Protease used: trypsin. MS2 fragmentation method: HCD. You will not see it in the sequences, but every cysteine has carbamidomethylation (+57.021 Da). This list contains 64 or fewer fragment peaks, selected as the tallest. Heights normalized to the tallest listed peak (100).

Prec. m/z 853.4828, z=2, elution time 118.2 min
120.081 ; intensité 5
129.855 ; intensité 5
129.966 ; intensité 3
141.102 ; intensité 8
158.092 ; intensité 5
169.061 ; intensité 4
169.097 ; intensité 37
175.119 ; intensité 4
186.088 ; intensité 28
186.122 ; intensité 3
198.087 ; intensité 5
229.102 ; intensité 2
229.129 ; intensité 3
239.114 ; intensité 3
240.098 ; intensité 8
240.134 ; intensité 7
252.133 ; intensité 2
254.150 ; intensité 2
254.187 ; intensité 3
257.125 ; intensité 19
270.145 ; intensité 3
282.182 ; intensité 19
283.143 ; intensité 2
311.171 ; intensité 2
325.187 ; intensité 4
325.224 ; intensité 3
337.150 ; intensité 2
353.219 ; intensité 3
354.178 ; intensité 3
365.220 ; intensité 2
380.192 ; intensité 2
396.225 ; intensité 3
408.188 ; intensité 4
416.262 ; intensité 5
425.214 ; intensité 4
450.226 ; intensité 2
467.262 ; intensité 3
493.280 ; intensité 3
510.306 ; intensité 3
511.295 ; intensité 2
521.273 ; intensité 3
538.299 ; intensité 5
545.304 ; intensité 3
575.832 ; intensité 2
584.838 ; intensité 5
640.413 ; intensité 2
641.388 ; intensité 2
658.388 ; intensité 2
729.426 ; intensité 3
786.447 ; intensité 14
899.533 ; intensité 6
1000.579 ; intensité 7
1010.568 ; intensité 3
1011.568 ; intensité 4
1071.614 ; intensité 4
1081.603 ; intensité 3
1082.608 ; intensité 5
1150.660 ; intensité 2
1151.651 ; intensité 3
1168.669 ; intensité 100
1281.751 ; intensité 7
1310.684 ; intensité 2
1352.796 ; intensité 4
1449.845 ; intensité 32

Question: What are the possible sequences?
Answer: NAAPALPATLGALEQLR (confident, 99%)

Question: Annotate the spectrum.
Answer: 141.102: internal AP-CO; 158.092: a(2); 169.061: b(2)-NH3; 169.097: internal AP; 175.119: y(1); 186.088: b(2); 229.129: a(3); 239.114: b(3)-H2O; 240.098: b(3)-NH3; 240.134: internal AAP; 252.133: internal PAT-H2O; 257.125: b(3); 270.145: internal PAT; 282.182: internal PAL; 311.171: internal AAPA; 337.150: b(4)-NH3; 353.219: internal APAL; 354.178: b(4); 408.188: b(5)-NH3; 416.262: y(3); 425.214: b(5); 510.306: a(6); 521.273: b(6)-NH3; 538.299: b(6); 545.304: y(4); 575.832: y(11)-H2O++; 584.838: y(11)++; 658.388: y(5); 729.426: y(6); 786.447: y(7); 899.533: y(8); 1000.579: y(9); 1071.614: y(10); 1150.660: y(11)-H2O; 1151.651: y(11)-NH3; 1168.669: y(11); 1281.751: y(12); 1352.796: y(13); 1449.845: y(14)

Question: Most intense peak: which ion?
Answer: mz=1168.669; ion=y(11); description=the last 11 residues (PATLGALEQLR), charge 1+